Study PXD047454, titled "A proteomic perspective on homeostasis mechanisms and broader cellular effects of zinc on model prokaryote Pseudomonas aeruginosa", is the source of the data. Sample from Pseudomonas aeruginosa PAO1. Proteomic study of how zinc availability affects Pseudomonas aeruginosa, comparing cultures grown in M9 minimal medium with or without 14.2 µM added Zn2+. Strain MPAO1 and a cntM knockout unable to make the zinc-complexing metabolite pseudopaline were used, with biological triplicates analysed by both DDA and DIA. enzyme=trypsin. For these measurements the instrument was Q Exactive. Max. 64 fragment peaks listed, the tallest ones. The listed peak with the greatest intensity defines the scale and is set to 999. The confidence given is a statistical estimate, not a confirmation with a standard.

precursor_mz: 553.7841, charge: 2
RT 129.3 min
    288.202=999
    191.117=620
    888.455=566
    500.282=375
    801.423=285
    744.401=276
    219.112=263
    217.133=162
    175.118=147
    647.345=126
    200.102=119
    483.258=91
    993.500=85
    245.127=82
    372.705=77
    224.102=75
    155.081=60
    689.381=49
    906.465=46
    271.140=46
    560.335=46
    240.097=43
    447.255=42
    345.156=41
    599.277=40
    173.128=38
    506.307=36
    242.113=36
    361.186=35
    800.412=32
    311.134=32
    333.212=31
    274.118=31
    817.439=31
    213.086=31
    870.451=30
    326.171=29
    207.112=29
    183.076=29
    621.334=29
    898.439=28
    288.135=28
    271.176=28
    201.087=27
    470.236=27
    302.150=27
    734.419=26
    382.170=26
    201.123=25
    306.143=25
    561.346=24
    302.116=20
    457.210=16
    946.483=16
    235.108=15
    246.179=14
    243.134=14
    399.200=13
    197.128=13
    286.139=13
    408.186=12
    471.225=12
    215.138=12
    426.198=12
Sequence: AFSGPFPDIR
Assignment confidence: confident, 99%
Modified residues: none
Elemental formula: C52H75N13O14
Theoretical neutral mass: 1105.5556 Da
Error: -1.8 ppm
Measured neutral mass: 1105.554 Da
Matched peaks: 155.081 -> GP internal, 175.118 -> y1, 191.117 -> a2, 207.112 -> FS-CO internal, 213.086 -> PD internal, 217.133 -> PF-CO internal, 219.112 -> b2, 224.102 -> SGP-H2O internal, 235.108 -> FS internal, 242.113 -> SGP internal, 245.127 -> PF internal, 271.176 -> y2-NH3, 288.135 -> b3-H2O, 288.202 -> y2, 302.150 -> GPF internal, 306.143 -> b3, 326.171 -> PDI internal, 345.156 -> b4-H2O, 372.705 -> y6++, 399.200 -> GPFP internal, 457.210 -> PFPD internal, 483.258 -> y4-NH3, 500.282 -> y4, 647.345 -> y5, 744.401 -> y6, 801.423 -> y7, 870.451 -> y8-H2O, 888.455 -> y8